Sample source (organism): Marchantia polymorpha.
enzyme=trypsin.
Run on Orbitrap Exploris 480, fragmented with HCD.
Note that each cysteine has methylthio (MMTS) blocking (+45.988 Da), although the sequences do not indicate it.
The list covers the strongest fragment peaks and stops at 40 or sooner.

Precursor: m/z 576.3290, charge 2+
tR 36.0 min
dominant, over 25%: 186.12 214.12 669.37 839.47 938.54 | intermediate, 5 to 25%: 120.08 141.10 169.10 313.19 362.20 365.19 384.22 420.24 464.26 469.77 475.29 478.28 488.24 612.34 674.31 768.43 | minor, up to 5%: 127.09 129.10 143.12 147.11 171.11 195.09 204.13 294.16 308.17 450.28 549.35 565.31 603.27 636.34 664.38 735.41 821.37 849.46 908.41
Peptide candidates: {"NVVAVGHISAGK": 0.99}
Modifications: none
Elemental formula: C50H86N16O15
Calculated mass: 1150.6459 Da
Precursor error: -2.1 ppm
Protein match: dynamin GTPase (AXG93_1838s1110, A0A176WGT2)
Taxon: Marchantia polymorpha
Neutral mass: 1150.643 Da
Order taken from the database: N1-V2, S9-A10
Fragment ions: {"129.10": "y1-H2O", "143.12": "int. VA-CO", "147.11": "y1", "171.11": "int. VA", "186.12": "a2", "195.09": "int. GH", "204.13": "y2", "214.12": "b2", "294.16": "int. VGH", "308.17": "int. GHI", "313.19": "b3", "362.20": "y4", "365.19": "int. AVGH", "384.22": "b4", "420.24": "y9++", "469.77": "y10++", "475.29": "y5", "612.34": "y6", "669.37": "y7", "768.43": "y8", "839.47": "y9", "938.54": "y10"}